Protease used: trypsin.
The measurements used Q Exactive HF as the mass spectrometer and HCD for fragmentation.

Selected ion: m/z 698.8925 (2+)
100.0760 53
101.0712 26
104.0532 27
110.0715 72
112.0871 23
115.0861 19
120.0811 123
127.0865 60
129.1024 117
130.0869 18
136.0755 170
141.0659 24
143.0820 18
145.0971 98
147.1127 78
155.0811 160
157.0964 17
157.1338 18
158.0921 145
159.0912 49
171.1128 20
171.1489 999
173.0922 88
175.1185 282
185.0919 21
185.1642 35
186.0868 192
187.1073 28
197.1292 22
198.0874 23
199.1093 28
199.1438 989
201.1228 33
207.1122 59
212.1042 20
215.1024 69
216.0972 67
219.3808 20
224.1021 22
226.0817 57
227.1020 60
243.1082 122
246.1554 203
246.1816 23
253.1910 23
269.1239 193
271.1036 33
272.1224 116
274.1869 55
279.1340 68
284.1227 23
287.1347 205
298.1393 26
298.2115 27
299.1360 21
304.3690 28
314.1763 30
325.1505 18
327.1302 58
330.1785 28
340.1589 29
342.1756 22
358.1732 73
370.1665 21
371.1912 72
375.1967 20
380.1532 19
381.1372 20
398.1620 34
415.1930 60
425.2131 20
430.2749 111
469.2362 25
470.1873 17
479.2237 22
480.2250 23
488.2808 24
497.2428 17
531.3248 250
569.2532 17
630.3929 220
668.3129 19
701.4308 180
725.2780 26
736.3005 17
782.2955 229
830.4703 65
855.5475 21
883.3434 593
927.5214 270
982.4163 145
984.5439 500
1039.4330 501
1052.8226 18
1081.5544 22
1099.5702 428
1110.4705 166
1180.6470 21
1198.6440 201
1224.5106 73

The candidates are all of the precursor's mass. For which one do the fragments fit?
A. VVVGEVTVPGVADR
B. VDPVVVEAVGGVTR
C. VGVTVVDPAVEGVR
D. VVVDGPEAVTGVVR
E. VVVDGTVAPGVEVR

The answer is D. Per candidate, the matched b and y ions number 5 for A, 2 for B, 3 for C, 13 for D and 8 for E.

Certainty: 0.99
Peak labels:
112.0871,R-NH3 immonium
127.0865,internal-GP-CO
129.1024,internal-GV-CO
155.0811,internal-GP
157.0964,internal-GV
158.0921,y1-NH3
171.1128,internal-AV
171.1489,a2
175.1185,y1
187.1073,internal-VD-CO
199.1093,internal-PE-CO
199.1438,b2
201.1228,internal-VT
215.1024,internal-VD
227.1020,internal-PE
272.1224,internal-VDG
274.1869,y2
284.1227,internal-GPE
298.1393,internal-PEA
298.2115,b3
371.1912,internal-VVDG
430.2749,y4
531.3248,y5
630.3929,y6
701.4308,y7
830.4703,y8
927.5214,y9
984.5439,y10
1081.5544,y11-H2O
1099.5702,y11
1198.6440,y12